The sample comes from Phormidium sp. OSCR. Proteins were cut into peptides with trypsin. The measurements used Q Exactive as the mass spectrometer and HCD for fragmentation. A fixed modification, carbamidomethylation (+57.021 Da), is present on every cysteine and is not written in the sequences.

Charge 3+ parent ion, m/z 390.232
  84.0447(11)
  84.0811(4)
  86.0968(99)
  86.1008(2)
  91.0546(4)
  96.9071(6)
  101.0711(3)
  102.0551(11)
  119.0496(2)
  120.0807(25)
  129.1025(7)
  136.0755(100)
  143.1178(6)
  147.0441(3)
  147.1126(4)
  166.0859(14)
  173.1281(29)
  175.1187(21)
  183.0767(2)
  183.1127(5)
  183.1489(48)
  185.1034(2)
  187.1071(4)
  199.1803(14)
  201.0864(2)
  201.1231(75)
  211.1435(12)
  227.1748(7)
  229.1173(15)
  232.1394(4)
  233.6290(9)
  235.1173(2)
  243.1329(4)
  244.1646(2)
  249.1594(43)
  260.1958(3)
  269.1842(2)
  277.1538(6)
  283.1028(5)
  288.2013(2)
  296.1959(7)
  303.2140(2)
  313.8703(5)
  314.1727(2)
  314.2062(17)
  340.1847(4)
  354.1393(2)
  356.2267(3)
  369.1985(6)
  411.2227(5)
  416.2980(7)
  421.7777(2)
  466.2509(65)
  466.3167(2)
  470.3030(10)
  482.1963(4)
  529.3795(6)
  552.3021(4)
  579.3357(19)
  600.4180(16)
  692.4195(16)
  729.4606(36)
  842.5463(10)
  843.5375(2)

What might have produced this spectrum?
YLSLIIPHGR (99%)

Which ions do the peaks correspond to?
mz,ion
86.0968,imm(L/I)
136.0755,imm(Y)
173.1281,int LS-CO
175.1187,y1
183.1127,int LS-H2O
183.1489,int IP-CO
185.1034,y3²⁺
199.1803,int LI-CO
201.1231,int LS
211.1435,int IP
227.1748,int LI
232.1394,y2
233.6290,y4²⁺
235.1173,int PH
249.1594,a2
277.1538,b2
296.1959,int LSL-H2O
314.2062,int LSL
369.1985,y3
466.2509,y4
579.3357,y5
692.4195,y6

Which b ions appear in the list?
b2.

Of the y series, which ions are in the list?
y1, y2, y3, y4, y5 and y6.

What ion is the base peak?
m/z 136.0755 corresponds to imm(Y), i.e. the immonium ion of tyrosine.

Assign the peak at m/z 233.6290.
m/z 233.6290 is labelled y4²⁺, which refers to the last 4 residues (PHGR), charge 2+.